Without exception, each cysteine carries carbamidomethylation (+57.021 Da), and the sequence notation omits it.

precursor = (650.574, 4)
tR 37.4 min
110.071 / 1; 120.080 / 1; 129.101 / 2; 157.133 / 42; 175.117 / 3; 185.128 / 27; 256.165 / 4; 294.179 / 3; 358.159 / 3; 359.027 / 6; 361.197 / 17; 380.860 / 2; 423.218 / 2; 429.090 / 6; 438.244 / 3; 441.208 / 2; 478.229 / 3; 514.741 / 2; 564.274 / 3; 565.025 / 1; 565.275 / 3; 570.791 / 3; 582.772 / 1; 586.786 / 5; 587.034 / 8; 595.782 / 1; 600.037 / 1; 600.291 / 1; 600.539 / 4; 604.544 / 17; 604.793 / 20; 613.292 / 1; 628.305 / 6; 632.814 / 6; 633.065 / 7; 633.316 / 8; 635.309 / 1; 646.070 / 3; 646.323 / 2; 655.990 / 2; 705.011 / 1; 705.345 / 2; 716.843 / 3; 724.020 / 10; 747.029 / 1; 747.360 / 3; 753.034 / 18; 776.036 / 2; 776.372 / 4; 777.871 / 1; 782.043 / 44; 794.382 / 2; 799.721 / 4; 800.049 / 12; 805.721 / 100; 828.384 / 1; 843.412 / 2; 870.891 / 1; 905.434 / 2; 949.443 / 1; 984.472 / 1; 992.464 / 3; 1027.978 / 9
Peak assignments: y1 +R = 175.117; y2 +W = 361.197; y7 = 828.384; y8 +R = 984.472; y9++ +R = 570.791; y9+++ = 380.860; y10++ +E = 635.309; y11++ +Y = 716.843; y11+++ = 478.229; y14+++ +YLE = 613.292; y16+++ +FK = 705.011; y17+++ +G = 724.020; y18+++ +S = 753.034; y19+++ +S = 782.043; y19++++ = 586.786; y20+++ +A = 805.721; y20++++ = 604.544; y21+++ +L = 843.412; y21++++ = 632.814; b2 +AL = 185.128; b3 +A = 256.165; b17+++ = 655.990; b20+++ +SGE = 747.029; a2 = 157.133; p-H2O++++ = 646.070; p-NH3++++ = 646.323; H immonium = 110.071; F immonium = 120.080; y19++++ M+1 = 587.034; y20++++ M+1 = 604.793; y21++++ M+1 = 633.065; y21++++ M+2 = 633.316; y16+++ M+1 = 705.345
Candidate: ALASSGFKYLEYERRHGSGEWR, very high
Molecular formula: C116H171N35O34 | Bonds covered: 15 of 21 | Source protein: Interferon regulatory factor 2-binding protein 1 (IRF2BP1, Q8IU81) | Location: 307-328 | Measured neutral mass: 2598.267 Da

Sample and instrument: Sample from Homo sapiens. Peptides were produced with trypsin as the protease. Fragmentation | HCD.